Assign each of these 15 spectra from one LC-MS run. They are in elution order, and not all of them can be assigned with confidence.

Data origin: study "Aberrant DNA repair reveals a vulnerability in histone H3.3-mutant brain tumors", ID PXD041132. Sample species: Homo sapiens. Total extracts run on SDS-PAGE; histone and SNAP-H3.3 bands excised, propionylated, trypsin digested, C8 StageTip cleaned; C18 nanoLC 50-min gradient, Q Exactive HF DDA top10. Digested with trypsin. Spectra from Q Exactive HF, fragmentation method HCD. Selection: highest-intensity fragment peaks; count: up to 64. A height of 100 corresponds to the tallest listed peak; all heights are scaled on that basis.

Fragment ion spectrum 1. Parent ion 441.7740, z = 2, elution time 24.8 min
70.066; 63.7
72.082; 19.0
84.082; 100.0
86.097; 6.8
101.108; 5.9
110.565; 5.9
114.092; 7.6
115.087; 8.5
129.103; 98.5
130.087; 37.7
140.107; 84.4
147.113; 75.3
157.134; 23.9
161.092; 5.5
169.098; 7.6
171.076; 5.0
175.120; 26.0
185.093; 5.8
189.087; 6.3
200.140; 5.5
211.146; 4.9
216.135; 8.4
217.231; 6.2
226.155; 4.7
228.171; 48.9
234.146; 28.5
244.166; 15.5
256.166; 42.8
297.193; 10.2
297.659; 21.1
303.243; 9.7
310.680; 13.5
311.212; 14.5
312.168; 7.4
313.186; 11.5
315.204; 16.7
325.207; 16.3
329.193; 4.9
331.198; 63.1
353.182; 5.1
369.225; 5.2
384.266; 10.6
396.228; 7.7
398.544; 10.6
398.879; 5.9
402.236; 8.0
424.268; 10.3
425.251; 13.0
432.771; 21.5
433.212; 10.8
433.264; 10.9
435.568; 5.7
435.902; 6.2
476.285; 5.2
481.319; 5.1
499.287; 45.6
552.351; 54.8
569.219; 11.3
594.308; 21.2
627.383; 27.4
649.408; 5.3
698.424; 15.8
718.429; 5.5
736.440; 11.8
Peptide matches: unidentified

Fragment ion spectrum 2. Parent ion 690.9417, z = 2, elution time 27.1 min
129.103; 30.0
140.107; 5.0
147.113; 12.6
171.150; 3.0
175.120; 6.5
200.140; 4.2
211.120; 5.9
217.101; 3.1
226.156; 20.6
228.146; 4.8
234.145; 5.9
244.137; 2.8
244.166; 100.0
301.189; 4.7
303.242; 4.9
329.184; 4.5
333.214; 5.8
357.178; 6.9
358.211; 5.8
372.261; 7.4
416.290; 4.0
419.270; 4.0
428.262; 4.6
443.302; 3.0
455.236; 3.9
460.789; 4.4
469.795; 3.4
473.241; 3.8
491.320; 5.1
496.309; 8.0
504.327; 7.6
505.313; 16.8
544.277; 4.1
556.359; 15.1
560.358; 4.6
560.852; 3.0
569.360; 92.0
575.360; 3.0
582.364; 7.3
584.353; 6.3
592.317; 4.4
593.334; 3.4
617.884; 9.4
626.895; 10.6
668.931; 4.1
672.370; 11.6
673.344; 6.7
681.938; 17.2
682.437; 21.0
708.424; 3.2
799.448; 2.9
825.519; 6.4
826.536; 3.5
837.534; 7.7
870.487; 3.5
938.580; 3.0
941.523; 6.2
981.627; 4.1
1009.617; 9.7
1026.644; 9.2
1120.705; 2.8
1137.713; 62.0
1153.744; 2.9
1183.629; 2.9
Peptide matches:
1. ARVTKPK[Propionyl]TAKPK | 85%
Elemental formula: C62H113N19O16; Bonds covered: 8 of 11; From protein: Histone H1.1 (H1-1, Q02539); Location: 197-208; Taxon: Homo sapiens
Identified fragments: y1-H2O 129.10, y1 147.11, int AK 200.14, b2-NH3 211.12, y2-H2O 226.16, b2 228.15, y2 244.17, int TAK 301.19, y3 372.26, b7^2 419.27, b4 428.26, y4 443.30, b8-H2O^2 460.79, b8^2 469.80, b9-H2O^2 496.31, b9^2 505.31, b5 556.36, b10-H2O^2 560.36, b10-NH3^2 560.85, b10^2 569.36, int PK[Propionyl]TAK 582.36, b11^2 617.88, prec-H2O^2 681.94, prec-H2O^2 isotope 682.44, y7 825.52, b7 837.53, b8 938.58, a9 981.63, b9 1009.62, b10 1137.71, y10 1153.74

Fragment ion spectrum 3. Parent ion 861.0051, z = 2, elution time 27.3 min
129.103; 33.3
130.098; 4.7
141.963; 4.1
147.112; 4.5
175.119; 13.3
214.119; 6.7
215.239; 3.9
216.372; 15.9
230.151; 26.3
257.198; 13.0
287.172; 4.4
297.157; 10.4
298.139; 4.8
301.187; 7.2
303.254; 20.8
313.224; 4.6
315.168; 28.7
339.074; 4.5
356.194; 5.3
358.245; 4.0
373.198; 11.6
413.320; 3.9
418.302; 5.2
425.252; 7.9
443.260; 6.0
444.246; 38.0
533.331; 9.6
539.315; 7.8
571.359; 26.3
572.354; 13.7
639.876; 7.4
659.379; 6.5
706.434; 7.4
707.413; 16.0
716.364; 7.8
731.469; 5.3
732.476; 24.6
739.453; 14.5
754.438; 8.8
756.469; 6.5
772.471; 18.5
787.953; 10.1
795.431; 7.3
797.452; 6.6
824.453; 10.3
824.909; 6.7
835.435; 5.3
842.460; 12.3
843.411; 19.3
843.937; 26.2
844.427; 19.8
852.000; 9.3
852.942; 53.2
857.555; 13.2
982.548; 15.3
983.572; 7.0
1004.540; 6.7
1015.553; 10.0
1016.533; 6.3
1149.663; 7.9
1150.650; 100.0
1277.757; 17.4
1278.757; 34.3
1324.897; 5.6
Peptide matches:
1. AAATKKPAPEK[Propionyl]KPAEK | 80%
2. AAATKKPAPEKK[Propionyl]PAEK | 5%
The fragments leave the site open.
From protein: Large ribosomal subunit protein uL4 (RPL4, P36578); Location: 401-416; Taxon: Homo sapiens
Identified fragments (best match): y1-H2O 129.10, y1 147.11, b3 214.12, int TK 230.15, int KK 257.20, a4 287.17, b4-H2O 297.16, int APE 298.14, int ATK 301.19, int K[Propionyl]K 313.22, b4 315.17, int TKK 358.25, b5-H2O 425.25, b5 443.26, y4 444.25, b6 571.36, y11^2 639.88, int PAPEK[Propionyl]K 707.41, b8 739.45, y13^2 754.44, y6 756.47, b15^2 787.95, prec-H2O^2 852.00, y8 982.55, b11 1149.66, y10 1150.65, b12 1277.76, y11 1278.76

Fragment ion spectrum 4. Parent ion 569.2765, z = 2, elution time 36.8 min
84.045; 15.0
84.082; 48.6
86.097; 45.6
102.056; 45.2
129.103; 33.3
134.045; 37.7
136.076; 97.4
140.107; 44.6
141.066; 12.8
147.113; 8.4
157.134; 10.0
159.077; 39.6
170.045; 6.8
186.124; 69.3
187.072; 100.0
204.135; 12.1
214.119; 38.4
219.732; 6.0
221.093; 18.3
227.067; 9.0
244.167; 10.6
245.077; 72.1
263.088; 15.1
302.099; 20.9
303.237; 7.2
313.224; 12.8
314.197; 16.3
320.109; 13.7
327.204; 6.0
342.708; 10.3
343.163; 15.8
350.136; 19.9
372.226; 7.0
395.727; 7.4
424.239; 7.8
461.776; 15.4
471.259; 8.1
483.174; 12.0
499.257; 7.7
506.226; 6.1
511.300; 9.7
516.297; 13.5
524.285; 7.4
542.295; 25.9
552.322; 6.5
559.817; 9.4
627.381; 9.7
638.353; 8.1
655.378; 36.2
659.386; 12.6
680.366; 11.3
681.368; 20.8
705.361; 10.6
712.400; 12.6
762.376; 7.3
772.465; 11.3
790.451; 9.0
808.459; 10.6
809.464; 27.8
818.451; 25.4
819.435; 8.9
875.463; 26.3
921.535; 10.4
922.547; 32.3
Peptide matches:
1. KK[Propionyl]NDIYGED | 85%
Elemental formula: C49H76N12O19; Bonds covered: 6 of 8; From protein: Rab GDP dissociation inhibitor beta (GDI2, P50395); Location: 437-445; Taxon: Homo sapiens
Identified fragments: immonium E-H2O 84.05, immonium K-NH3 84.08, immonium L/I 86.10, immonium E 102.06, y1 134.05, immonium Y 136.08, y2-H2O 245.08, y2 263.09, y3-H2O 302.10, b2 313.22, y3 320.11, int NDI 343.16, int YGE 350.14, y4 483.17, int NDIY 506.23, b4-H2O 524.29, b4 542.30, a5 627.38, b5-NH3 638.35, b5 655.38, b7 875.46

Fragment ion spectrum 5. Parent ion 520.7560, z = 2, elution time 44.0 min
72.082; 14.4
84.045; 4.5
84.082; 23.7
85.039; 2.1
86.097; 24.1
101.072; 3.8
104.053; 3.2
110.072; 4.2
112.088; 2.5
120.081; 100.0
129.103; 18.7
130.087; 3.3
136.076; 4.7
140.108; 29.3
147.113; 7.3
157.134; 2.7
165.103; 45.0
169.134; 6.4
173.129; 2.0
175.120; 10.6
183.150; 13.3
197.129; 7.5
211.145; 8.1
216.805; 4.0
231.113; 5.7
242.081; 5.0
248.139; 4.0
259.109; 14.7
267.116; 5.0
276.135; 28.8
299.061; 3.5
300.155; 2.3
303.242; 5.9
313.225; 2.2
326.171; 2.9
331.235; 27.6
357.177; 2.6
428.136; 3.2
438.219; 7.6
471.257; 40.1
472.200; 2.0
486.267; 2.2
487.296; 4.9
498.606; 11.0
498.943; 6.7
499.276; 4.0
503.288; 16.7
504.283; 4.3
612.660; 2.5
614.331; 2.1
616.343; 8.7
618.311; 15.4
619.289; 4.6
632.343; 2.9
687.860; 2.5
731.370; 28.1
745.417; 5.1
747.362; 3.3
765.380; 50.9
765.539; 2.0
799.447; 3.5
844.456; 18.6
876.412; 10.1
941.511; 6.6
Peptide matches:
1. FQFDGDK[Propionyl]K | 90%
Elemental formula: C48H69N11O15; Bonds covered: 5 of 7; From protein: 6-phosphogluconate dehydrogenase, decarboxylating (PGD, P52209); Location: 310-317; Taxon: Homo sapiens
Identified fragments: immonium Q-NH3 84.05, immonium K-NH3 84.08, immonium Q 101.07, immonium F 120.08, y1-H2O 129.10, y1-NH3 130.09, y1 147.11, a2 248.14, b2-NH3 259.11, b2 276.14, y2-H2O 313.23, y2 331.24, int GDK[Propionyl] 357.18, y7-H2O^2 438.22, y4 503.29, y5 618.31, y6-H2O 747.36, y6 765.38, y7-NH3 876.41

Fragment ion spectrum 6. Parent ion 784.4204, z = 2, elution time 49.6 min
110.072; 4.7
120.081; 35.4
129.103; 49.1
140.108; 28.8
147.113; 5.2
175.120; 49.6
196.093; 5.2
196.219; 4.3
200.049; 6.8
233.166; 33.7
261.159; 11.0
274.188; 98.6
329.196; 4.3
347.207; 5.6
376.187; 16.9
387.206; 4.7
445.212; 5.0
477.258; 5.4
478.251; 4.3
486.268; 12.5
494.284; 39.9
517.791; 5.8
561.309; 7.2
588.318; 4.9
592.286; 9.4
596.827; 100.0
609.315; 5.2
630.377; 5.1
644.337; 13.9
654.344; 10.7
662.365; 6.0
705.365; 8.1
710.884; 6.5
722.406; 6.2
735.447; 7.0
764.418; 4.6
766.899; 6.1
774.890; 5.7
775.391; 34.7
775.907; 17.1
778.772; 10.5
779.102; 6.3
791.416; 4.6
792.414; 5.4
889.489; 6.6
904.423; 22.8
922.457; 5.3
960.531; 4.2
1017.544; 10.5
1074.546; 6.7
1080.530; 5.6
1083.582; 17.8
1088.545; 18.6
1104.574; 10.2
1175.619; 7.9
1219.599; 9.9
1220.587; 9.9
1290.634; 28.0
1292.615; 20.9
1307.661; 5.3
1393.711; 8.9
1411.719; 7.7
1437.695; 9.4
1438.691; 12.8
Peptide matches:
1. FLDASGAK[Propionyl]LDYRR | 90%
Elemental formula: C70H110N20O21; Bonds covered: 9 of 12; From protein: eIF5-mimic protein 2 (BZW1, Q7L1Q6); Location: 53-65; Taxon: Homo sapiens
Identified fragments: immonium F 120.08, y1 175.12, a2 233.17, b2 261.16, b3 376.19, y3-NH3 477.26, y3 494.28, y8^2 517.79, y9^2 561.31, y10-NH3^2 588.32, y4-NH3 592.29, y10^2 596.83, y4 609.32, y11^2 654.34, y5-NH3 705.37, y12^2 710.88, y5 722.41, prec-NH3^2 775.91, y6-NH3 889.49, y7-NH3 960.53, y8-NH3 1017.54, b10 1074.55, y9-NH3 1104.57, y10-NH3 1175.62, b11-H2O 1219.60, b11-NH3 1220.59, y11-NH3 1290.63, y11 1307.66, b12 1393.71

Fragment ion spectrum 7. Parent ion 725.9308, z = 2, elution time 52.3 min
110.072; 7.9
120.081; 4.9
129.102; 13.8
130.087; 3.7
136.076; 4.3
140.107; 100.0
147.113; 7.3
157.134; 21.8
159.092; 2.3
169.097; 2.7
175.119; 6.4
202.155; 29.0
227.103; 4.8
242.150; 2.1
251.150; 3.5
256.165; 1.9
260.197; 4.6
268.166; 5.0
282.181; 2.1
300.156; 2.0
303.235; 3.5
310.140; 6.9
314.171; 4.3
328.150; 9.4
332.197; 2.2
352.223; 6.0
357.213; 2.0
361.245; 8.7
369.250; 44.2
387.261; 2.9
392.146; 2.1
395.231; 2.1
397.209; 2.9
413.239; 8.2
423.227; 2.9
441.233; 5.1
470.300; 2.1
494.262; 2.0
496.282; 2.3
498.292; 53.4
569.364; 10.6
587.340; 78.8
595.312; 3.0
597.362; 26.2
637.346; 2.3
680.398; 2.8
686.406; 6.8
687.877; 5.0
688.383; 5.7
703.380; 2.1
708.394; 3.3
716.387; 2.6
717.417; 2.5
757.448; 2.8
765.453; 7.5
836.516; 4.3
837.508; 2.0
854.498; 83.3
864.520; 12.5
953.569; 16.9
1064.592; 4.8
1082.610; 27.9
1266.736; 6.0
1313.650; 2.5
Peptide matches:
1. K[Propionyl]K[Propionyl]EVPAVPETLK | 90%
Elemental formula: C67H115N15O20; Bonds covered: 10 of 11; From protein: Large ribosomal subunit protein uL30 (RPL7, P18124); Location: 8-19; Taxon: Homo sapiens
Identified fragments: y1-H2O 129.10, y1-NH3 130.09, y1 147.11, a1 157.13, int PA 169.10, int PE 227.10, y2 260.20, int VPA 268.17, int PET-H2O 310.14, int K[Propionyl]E 314.17, int PET 328.15, b2-NH3 352.22, y3 361.25, b2 369.25, int K[Propionyl]EV-H2O 395.23, int EVPA 397.21, int K[Propionyl]EV 413.24, int PETL 441.23, a3 470.30, int PAVPE 494.26, b3 498.29, a4 569.36, y5 587.34, int PAVPET 595.31, b4 597.36, y6 686.41, prec-NH3^2 717.42, y7 757.45, b6 765.45, y8 854.50, b7 864.52, y9 953.57, y10-H2O 1064.59, y10 1082.61, y11 1266.74

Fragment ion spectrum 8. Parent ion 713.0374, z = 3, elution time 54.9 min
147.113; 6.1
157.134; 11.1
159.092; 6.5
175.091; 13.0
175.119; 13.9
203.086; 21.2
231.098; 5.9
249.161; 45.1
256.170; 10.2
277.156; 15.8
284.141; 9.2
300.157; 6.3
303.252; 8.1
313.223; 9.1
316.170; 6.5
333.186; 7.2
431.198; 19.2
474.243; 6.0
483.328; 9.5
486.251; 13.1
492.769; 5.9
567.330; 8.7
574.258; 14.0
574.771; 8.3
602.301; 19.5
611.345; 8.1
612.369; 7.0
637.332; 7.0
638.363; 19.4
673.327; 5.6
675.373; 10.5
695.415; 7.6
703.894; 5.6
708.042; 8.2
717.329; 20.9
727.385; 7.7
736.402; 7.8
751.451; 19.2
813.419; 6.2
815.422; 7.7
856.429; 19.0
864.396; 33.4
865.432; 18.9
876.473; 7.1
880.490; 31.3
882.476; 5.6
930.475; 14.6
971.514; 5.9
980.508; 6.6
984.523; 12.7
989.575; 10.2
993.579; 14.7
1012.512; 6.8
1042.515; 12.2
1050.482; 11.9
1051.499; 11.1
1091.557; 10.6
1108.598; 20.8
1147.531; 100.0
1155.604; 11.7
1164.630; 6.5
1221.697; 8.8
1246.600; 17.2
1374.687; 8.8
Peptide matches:
1. IYTEAK[Propionyl]KVPWFDQQNGR picked at isotope +1 | 75%
2. IYTEAKK[Propionyl]VPWFDQQNGR picked at isotope +1 | 15%
The fragments leave the site open.
From protein: Histone H1.10 (H1-10, Q92522); Location: 70-86; Taxon: Homo sapiens
Identified fragments (best match): immonium W 159.09, y1 175.12, int TE 231.10, a2 249.16, b2 277.16, int PW 284.14, int K[Propionyl]K 313.22, y4 474.24, int AK[Propionyl]KV 483.33, y5 602.30, y6 717.33, y13^2 815.42, y7 864.40, y15^2 930.48, b8 989.58, y8 1050.48, y9 1147.53, y10 1246.60, y11 1374.69

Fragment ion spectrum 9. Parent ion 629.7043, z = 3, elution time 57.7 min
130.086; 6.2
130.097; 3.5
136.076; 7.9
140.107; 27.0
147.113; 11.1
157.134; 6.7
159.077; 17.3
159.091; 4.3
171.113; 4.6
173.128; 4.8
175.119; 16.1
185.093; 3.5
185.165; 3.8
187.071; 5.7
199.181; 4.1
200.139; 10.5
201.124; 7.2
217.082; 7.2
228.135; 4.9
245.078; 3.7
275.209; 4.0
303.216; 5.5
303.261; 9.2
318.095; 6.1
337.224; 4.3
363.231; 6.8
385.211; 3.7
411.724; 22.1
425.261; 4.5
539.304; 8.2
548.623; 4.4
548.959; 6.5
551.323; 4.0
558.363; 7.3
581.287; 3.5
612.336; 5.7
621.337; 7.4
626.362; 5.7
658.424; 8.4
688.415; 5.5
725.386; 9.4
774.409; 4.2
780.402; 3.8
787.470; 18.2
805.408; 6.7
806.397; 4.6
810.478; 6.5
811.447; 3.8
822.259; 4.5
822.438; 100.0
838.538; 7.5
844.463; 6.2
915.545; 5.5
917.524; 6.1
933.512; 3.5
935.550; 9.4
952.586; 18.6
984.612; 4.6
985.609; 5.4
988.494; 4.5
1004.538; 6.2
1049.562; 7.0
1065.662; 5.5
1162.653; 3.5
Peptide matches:
1. K[Propionyl]LVAEKLNIPWNHIR | 60%
2. KLVAEK[Propionyl]LNIPWNHIR | 25%
3. [Propionyl]-KLVAEKLNIPWNHIR | 5%
The fragments leave the site open.
From protein: L-aminoadipate-semialdehyde dehydrogenase-phosphopantetheinyl transferase (AASDHPPT, Q9NRN7); Location: 69-83; Taxon: Homo sapiens
Identified fragments (best match): a1 157.13, immonium W 159.09, int VA 171.11, y1 175.12, int LN-CO 200.14, int LN 228.14, b6^2 363.23, y6^2 411.72, y3 425.26, y4 539.30, y5 725.39, y6-NH3 805.41, y6 822.44, b7 838.54, b8-NH3 935.55, b8 952.59, y8 1049.56, b9 1065.66, y9 1162.65

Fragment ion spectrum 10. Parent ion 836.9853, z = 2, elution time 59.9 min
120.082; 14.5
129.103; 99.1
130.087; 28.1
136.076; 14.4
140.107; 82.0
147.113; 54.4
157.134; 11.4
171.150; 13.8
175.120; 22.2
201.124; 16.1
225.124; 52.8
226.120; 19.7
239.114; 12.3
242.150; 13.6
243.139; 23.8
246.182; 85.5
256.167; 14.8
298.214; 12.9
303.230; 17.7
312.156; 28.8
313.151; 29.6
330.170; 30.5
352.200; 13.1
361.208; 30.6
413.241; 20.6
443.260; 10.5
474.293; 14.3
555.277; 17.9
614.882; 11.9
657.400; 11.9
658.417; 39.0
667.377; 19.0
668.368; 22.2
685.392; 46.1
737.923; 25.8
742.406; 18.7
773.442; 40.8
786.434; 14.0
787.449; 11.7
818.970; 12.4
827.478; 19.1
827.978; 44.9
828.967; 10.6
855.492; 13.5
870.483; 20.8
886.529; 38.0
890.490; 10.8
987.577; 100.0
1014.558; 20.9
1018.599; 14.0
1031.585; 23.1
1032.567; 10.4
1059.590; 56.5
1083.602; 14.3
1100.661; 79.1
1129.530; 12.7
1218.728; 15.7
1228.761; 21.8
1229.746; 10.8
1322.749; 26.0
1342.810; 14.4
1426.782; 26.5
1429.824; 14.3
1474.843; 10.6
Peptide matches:
1. VVGAQSLKEMVSK[Propionyl]LK | 20%
2. VVGAQSLK[Propionyl]EMVSKLK | 5%
The fragments leave the site open.
Identified fragments (best match): y1-H2O 129.10, y1-NH3 130.09, y1 147.11, a2 171.15, b3 256.17, y13^2 737.92, y14^2 787.45, prec-H2O^2 827.98, y7 890.49, y8 1018.60, y10 1218.73, y13 1474.84

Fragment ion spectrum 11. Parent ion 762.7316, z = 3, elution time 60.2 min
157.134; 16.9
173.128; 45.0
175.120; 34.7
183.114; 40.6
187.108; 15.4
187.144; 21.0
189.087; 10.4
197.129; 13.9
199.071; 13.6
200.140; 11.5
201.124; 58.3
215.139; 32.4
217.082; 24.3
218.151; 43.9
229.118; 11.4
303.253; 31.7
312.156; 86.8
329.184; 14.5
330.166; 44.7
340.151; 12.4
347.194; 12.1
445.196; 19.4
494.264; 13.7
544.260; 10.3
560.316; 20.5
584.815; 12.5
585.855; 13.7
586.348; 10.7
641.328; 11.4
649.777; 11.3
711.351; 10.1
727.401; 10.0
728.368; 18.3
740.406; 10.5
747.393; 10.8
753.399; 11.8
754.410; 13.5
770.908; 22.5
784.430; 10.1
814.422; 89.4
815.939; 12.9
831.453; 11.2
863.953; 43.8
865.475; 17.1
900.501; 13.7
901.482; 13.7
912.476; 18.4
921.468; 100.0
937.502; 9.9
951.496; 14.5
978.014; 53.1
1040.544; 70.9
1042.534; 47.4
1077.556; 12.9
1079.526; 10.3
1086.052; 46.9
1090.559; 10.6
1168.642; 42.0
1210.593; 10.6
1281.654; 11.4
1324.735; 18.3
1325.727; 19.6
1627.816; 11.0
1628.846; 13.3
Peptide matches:
1. LSEIDVSSEGVKGAK[Propionyl]SFFEAK picked at isotope +2 | 90%
Elemental formula: C102H162N24O35; Bonds covered: 17 of 20; From protein: EF-hand domain-containing protein D2 (EFHD2, Q96C19); Location: 177-197; Taxon: Homo sapiens
Identified fragments: a2 173.13, b2-H2O 183.11, int VS 187.11, int SE-CO 189.09, int SE-H2O 199.07, y2-H2O 200.14, b2 201.12, int SE 217.08, y2 218.15, int ID 229.12, b3-H2O 312.16, y3-H2O 329.18, b3 330.17, y3 347.19, int SEID 445.20, y4 494.26, y10^2 584.82, y5 641.33, y13^2 727.40, y6 728.37, y14^2 770.91, y15^2 814.42, y16^2 863.95, y7 912.48, y17^2 921.47, y18^2 978.01, y9 1040.54, y19^2 1042.53, y20^2 1086.05, y10 1168.64, y12 1324.74, y12 isotope 1325.73, y15 1627.82

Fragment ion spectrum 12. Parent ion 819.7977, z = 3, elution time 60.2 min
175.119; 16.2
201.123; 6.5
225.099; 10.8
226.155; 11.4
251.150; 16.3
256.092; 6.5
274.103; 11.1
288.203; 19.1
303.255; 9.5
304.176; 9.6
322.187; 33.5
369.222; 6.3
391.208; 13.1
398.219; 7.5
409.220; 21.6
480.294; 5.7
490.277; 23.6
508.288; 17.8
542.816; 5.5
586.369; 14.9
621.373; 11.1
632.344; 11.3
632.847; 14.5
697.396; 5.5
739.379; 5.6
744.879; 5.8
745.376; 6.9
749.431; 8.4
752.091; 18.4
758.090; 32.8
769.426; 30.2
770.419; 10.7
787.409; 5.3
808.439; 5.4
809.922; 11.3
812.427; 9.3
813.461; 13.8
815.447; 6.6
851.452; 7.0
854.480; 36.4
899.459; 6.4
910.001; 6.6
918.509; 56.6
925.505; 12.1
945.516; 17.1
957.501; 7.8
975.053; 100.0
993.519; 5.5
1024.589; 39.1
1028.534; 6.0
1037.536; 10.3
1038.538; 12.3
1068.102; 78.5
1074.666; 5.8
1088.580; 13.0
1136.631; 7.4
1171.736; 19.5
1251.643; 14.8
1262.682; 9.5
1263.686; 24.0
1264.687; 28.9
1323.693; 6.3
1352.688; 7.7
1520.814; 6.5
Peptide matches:
1. ALHSVLQAVPLNELRQQAAELR picked at isotope +1 | 99%
Elemental formula: C107H182N34O32; Bonds covered: 10 of 21; From protein: 26S proteasome non-ATPase regulatory subunit 5 (PSMD5, Q16401); Location: 24-45; Taxon: Homo sapiens
Identified fragments: y1 175.12, int HS 225.10, int LH 251.15, y2 288.20, b3-H2O 304.18, b3 322.19, b4-H2O 391.21, b4 409.22, a5 480.29, b5-H2O 490.28, b5 508.29, y9^2 542.82, b6 621.37, b7 749.43, y20^3 758.09, y13^2 769.43, prec-H2O^3 813.46, y15^2 854.48, y16-NH3^2 910.00, y16^2 918.51, y17^2 975.05, y18^2 1024.59, y19^2 1068.10, y20^2 1136.63, y13-NH3 1520.81

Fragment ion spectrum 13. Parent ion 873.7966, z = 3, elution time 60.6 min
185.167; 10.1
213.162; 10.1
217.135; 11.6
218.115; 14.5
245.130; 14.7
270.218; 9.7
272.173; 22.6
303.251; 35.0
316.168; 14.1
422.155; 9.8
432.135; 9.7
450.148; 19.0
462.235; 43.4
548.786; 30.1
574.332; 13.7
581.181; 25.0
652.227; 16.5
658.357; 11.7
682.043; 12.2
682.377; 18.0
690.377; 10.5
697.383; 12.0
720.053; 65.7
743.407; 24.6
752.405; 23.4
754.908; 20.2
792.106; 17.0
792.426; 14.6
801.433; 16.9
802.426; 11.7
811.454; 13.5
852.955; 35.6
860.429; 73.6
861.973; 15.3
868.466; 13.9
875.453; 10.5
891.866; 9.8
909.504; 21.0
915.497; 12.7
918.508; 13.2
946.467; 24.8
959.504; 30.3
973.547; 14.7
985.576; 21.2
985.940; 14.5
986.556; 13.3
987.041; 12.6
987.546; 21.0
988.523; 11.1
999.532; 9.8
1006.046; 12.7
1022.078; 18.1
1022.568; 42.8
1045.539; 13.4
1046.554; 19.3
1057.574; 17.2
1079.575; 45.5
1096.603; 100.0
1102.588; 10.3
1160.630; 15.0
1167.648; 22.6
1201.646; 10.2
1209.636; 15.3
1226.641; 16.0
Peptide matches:
1. TYRPLNDVHIK[Propionyl]DITIHANPFAQ | 90%
Elemental formula: C119H183N33O34; Bonds covered: 13 of 21; From protein: Peptidyl-prolyl cis-trans isomerase-like 3 (PPIL3, Q9H2H8); Location: 140-161; Taxon: Homo sapiens
Identified fragments: y2 218.12, int PFA 316.17, y4 462.24, b9^2 548.79, b11^2 697.38, b12^2 754.91, b13-H2O^2 802.43, b13^2 811.45, b14-H2O^2 852.96, b7 860.43, b14^2 861.97, b15-H2O^2 909.50, b15^2 918.51, b8 959.50, b16^2 987.04, b16^2 isotope 987.55, b17^2 1022.57, b18^2 1079.58, b20^2 1201.65, b10 1209.64, y11 1226.64

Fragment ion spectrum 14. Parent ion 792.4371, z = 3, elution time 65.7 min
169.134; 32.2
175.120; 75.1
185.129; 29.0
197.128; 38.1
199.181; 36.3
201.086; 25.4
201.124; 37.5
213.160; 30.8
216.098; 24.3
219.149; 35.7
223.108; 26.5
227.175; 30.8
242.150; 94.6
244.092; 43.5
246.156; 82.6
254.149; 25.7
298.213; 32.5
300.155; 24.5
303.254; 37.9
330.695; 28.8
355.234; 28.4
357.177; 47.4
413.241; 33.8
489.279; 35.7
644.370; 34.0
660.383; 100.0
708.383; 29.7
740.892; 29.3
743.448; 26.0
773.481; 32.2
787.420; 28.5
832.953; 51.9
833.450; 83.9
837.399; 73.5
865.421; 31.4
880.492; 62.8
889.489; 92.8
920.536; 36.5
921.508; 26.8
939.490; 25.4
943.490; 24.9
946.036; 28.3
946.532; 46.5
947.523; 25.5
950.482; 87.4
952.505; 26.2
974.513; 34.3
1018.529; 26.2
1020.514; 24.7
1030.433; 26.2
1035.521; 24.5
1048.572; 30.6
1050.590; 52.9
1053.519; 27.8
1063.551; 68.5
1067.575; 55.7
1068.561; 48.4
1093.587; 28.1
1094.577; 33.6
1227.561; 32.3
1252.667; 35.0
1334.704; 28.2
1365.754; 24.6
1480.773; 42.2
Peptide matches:
1. LQNEILK[Propionyl]DLSDGIHVVK[Propionyl]DAR | 90%
Elemental formula: C104H175N29O34; Bonds covered: 13 of 19; From protein: Cytoskeleton-associated protein 4 (CKAP4, Q07065); Location: 207-226; Taxon: Homo sapiens
Identified fragments: y1 175.12, b2 242.15, y2 246.16, int NEI 357.18, int LK[Propionyl]D 413.24, y5 644.37, y13^2 740.89, y6 743.45, y14^2 832.95, y14^2 isotope 833.45, y7 880.49, y15^2 889.49, y16^2 946.04, y16^2 isotope 946.53, y9 1050.59, y18^2 1067.58, y11 1252.67, y12 1365.75, y13 1480.77

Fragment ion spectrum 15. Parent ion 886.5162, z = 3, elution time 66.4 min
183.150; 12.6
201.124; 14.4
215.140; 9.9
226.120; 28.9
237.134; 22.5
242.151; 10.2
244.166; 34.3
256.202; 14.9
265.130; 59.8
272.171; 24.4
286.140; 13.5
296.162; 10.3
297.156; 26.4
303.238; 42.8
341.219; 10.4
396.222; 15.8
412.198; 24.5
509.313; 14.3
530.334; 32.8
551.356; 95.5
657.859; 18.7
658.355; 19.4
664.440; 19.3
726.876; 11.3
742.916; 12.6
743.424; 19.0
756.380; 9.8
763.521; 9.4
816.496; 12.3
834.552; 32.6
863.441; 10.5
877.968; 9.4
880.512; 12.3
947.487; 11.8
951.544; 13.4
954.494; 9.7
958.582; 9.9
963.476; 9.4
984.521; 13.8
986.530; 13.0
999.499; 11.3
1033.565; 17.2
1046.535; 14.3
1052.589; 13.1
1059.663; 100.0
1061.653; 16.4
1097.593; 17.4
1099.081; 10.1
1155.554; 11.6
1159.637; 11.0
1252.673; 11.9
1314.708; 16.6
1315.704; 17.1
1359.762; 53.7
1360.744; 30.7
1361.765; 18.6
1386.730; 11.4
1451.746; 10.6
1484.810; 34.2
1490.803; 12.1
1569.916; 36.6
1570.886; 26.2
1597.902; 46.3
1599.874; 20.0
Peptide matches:
1. SLK[Propionyl]RPLEATFDLGIPQAVLPPLPK picked at isotope +1 | 40%
Identified fragments: b2 201.12, y2 244.17, int DLG 286.14, int PQA 297.16, int GIPQ 396.22, int PQAVL 509.31, y10^2 530.33, y5 551.36, b11^2 657.86, b11^2 isotope 658.36, y6 664.44, b13^2 742.92, b13^2 isotope 743.42, y7 763.52, y8 834.55, y10 1059.66, b11 1314.71, b11 isotope 1315.70, b13 1484.81, b14 1597.90